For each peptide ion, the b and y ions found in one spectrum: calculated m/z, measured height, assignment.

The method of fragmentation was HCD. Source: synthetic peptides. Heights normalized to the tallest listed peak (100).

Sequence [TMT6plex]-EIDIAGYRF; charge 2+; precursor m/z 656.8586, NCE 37
	166.086 / 7 (y1)
	322.187 / 4 (y2)
	359.213 / 27 (b1)
	472.297 / 11 (b2)
	485.251 / 2 (y3)
	542.272 / 5 (y4)
	574.319 / 14 (b8++)
	587.324 / 100 (b3)
	613.309 / 8 (y5)
	700.408 / 33 (b4)
	726.393 / 71 (y6)
	771.445 / 28 (b5)
	828.466 / 51 (b6)
	841.420 / 15 (y7)
	954.504 / 26 (y8)
	991.530 / 13 (b7)

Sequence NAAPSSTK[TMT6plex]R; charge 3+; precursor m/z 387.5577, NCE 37
	175.119 / 28 (y1)
	186.087 / 27 (b2)
	257.124 / 6 (b3)
	317.216 / 4 (y3++)
	360.732 / 16 (y4++)
	404.248 / 55 (y5++)
	452.774 / 100 (y6++)
	488.293 / 34 (y7++)
	523.811 / 10 (y8++)
	807.489 / 8 (y5)

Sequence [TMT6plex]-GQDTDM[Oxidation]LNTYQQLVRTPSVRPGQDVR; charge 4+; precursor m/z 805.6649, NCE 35
	175.119 / 9 (y1)
	274.187 / 100 (y2)
	287.192 / 1 (b1)
	415.250 / 2 (b2)
	530.277 / 8 (b3)
	555.804 / 1 (y10++)
	631.325 / 2 (b4)
	667.033 / 1 (y17+++)
	671.347 / 5 (y6)
	746.352 / 11 (b5)
	850.438 / 1 (b20+++)
	893.387 / 3 (b6)
	897.461 / 1 (y23+++)
	978.489 / 2 (y25+++)
	982.824 / 25 (b24+++)
	1006.471 / 1 (b7)

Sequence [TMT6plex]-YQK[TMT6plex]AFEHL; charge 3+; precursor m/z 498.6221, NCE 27
	132.102 / 2 (y1)
	269.161 / 17 (y2)
	398.203 / 2 (y3)
	439.779 / 4 (b3++)
	475.297 / 11 (b4++)
	548.831 / 16 (b5++)
	613.353 / 100 (b6++)
	681.882 / 12 (b7++)

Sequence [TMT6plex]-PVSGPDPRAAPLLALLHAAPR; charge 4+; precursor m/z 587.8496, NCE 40
	175.119 / 8 (y1)
	272.172 / 8 (y2)
	276.156 / 35 (y5++)
	332.698 / 5 (y6++)
	343.209 / 13 (y3)
	389.240 / 2 (y7++)
	414.246 / 49 (y4)
	424.759 / 1 (y8++)
	426.291 / 13 (b2)
	513.323 / 8 (b3)
	522.991 / 6 (y15+++)
	551.305 / 55 (y5)
	553.811 / 1 (b9++)
	570.345 / 7 (b4)
	589.330 / 9 (b10++)
	637.856 / 1 (b11++)
	664.389 / 24 (y6)
	667.398 / 1 (b5)
	694.398 / 16 (b12++)
	750.940 / 10 (b13++)
	777.473 / 11 (y7)
	782.425 / 100 (b6)
	783.983 / 5 (y15++)
	786.459 / 13 (b14++)
	843.001 / 4 (b15++)
	848.510 / 12 (y8)
	961.594 / 3 (y9)

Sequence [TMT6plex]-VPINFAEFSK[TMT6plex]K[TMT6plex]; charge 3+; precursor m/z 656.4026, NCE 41
	329.239 / 100 (b1)
	367.270 / 3 (y2++)
	376.276 / 21 (y1)
	410.786 / 7 (y3++)
	426.291 / 5 (b2)
	484.321 / 16 (y4++)
	539.375 / 9 (b3)
	548.842 / 8 (y5++)
	584.361 / 10 (y6++)
	653.418 / 21 (b4)
	657.895 / 12 (y7++)
	714.916 / 30 (y8++)
	733.534 / 7 (y2)
	771.458 / 10 (y9++)
	796.466 / 2 (b10++)
	800.487 / 6 (b5)
	819.985 / 68 (y10++)
	871.524 / 4 (b6)
	967.634 / 19 (y4)
	1000.567 / 6 (b7)
	1096.677 / 17 (y5)
	1147.635 / 2 (b8)
	1167.714 / 18 (y6)
	1234.667 / 1 (b9)
	1314.782 / 8 (y7)
	1428.825 / 8 (y8)
	1541.909 / 2 (y9)
	1638.962 / 1 (y10)

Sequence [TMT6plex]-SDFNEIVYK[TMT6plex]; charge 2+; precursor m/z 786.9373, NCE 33
	317.202 / 22 (b1)
	376.276 / 65 (y1)
	432.229 / 100 (b2)
	539.339 / 88 (y2)
	579.298 / 20 (b3)
	638.407 / 60 (y3)
	693.341 / 25 (b4)
	751.492 / 35 (y4)
	822.383 / 76 (b5)
	880.534 / 14 (y5)
	935.467 / 57 (b6)
	994.577 / 15 (y6)
	1034.536 / 46 (b7)
	1141.646 / 22 (y7)
	1197.599 / 13 (b8)
	1256.672 / 7 (y8)

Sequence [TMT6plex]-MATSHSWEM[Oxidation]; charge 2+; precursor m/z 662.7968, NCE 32
	166.053 / 28 (y1)
	295.096 / 13 (y2)
	361.211 / 7 (b1)
	379.197 / 42 (b5++)
	422.713 / 100 (b6++)
	432.248 / 10 (b2)
	481.175 / 10 (y3)
	515.753 / 29 (b7++)
	533.295 / 17 (b3)
	568.207 / 5 (y4)
	580.274 / 62 (b8++)
	620.328 / 78 (b4)
	757.386 / 56 (b5)
	844.418 / 55 (b6)
	1030.498 / 9 (b7)
	1159.540 / 3 (b8)

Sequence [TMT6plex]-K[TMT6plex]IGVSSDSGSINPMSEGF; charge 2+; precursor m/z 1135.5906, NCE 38
	166.086 / 18 (y1)
	223.108 / 14 (y2)
	439.182 / 5 (y4)
	570.223 / 3 (y5)
	587.428 / 72 (b1)
	645.377 / 44 (b9++)
	667.276 / 25 (y6)
	688.893 / 100 (b10++)
	700.512 / 20 (b2)
	745.435 / 31 (b11++)
	757.534 / 17 (b3)
	802.456 / 97 (b12++)
	850.983 / 4 (b13++)
	856.602 / 20 (b4)
	943.634 / 13 (b5)
	1030.666 / 5 (b6)
	1145.693 / 36 (b7)
	1232.725 / 5 (b8)
	1289.747 / 9 (b9)
	1376.779 / 19 (b10)
	1489.863 / 6 (b11)
	1603.906 / 15 (b12)

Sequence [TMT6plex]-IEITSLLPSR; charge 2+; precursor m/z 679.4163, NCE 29
	175.119 / 35 (y1)
	343.254 / 57 (b1)
	359.204 / 35 (y3)
	472.288 / 58 (y4)
	585.381 / 32 (b3)
	672.404 / 17 (y6)
	686.429 / 14 (b4)
	773.461 / 56 (b5)
	886.545 / 96 (b6)
	999.629 / 100 (b7)
	1015.578 / 86 (y9)
	1183.714 / 17 (b9)

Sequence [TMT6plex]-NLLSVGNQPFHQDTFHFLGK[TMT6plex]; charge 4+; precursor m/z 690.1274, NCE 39
	344.213 / 16 (b1)
	376.276 / 14 (y1)
	415.758 / 11 (y5++)
	433.297 / 96 (y2)
	457.297 / 36 (b2)
	486.928 / 5 (y10+++)
	489.292 / 1 (y6++)
	539.816 / 2 (y7++)
	546.381 / 100 (y3)
	568.302 / 4 (y12+++)
	570.381 / 41 (b3)
	597.329 / 2 (y8++)
	657.413 / 56 (b4)
	661.359 / 5 (y9++)
	689.020 / 3 (b16+++)
	693.450 / 68 (y4)
	718.896 / 9 (b11++)
	729.888 / 22 (y10++)
	756.482 / 20 (b5)
	782.925 / 8 (b12++)
	803.422 / 9 (y11++)
	813.503 / 25 (b6)
	830.509 / 17 (y5)
	840.439 / 17 (b13++)
	851.949 / 25 (y12++)
	890.963 / 14 (b14++)
	927.546 / 19 (b7)
	964.497 / 11 (b15++)
	977.577 / 5 (y6)
	1055.605 / 18 (b8)
	1078.625 / 6 (y7)
	1193.652 / 6 (y8)
	1299.726 / 4 (b10)
	1321.710 / 3 (y9)

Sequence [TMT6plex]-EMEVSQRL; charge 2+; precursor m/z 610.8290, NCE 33
	132.102 / 12 (y1)
	252.150 / 12 (y4++)
	288.203 / 12 (y2)
	359.213 / 43 (b1)
	490.253 / 19 (b2)
	503.294 / 13 (y4)
	545.282 / 100 (b7++)
	619.296 / 89 (b3)
	718.364 / 65 (b4)
	731.405 / 9 (y6)
	805.396 / 39 (b5)
	862.445 / 32 (y7)
	933.455 / 18 (b6)